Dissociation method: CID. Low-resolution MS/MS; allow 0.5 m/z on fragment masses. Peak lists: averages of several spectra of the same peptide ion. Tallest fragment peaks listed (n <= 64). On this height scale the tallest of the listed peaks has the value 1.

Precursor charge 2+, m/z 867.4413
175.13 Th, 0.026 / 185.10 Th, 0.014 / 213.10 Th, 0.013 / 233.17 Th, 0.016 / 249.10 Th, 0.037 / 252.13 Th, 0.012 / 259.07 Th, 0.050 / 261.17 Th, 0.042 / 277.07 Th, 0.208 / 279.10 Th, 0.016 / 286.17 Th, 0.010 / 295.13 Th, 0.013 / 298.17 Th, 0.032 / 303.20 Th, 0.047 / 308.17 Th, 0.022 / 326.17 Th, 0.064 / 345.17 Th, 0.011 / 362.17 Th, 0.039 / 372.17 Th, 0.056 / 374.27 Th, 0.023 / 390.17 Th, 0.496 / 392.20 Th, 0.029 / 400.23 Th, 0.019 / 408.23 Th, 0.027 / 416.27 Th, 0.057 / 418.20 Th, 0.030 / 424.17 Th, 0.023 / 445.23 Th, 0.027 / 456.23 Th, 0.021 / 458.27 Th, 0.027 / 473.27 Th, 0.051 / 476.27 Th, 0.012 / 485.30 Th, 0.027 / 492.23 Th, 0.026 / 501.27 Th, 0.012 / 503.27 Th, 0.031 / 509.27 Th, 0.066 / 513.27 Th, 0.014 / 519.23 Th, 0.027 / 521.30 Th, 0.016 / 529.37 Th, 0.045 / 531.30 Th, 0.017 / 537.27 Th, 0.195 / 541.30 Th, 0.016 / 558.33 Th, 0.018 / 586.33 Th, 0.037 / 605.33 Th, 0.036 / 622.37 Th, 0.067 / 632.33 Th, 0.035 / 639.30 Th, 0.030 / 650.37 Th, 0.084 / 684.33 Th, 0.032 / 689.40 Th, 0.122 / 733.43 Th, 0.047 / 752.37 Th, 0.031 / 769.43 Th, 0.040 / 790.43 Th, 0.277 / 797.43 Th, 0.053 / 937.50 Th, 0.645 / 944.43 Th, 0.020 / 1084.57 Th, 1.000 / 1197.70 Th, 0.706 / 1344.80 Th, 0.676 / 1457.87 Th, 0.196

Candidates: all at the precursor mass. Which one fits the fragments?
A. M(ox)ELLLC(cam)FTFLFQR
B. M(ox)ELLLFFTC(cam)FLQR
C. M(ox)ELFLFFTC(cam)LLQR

M(ox)ELFLFFTC(cam)LLQR, candidate C. Ion types: b and y; matched: 7 for A, 8 for B and 17 for C.

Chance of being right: 0.99
Explained peaks:
175.13: y1 +R
303.20: y2 +Q
416.27: y3 +L
529.37: y4 +L
689.40: y5 +C(cam)
790.43: y6 +T
937.50: y7 +F
1084.57: y8 +F
1197.70: y9 +L
1344.80: y10 +F
1457.87: y11 +L
277.07: b2 +M(ox)E
390.17: b3 +L
537.27: b4 +F
650.37: b5 +L
797.43: b6 +F
944.43: b7 +F
259.07: b2-H2O
372.17: b3-H2O
519.23: b4-H2O
632.33: b5-H2O
249.10: a2
362.17: a3
509.27: a4
622.37: a5
769.43: a6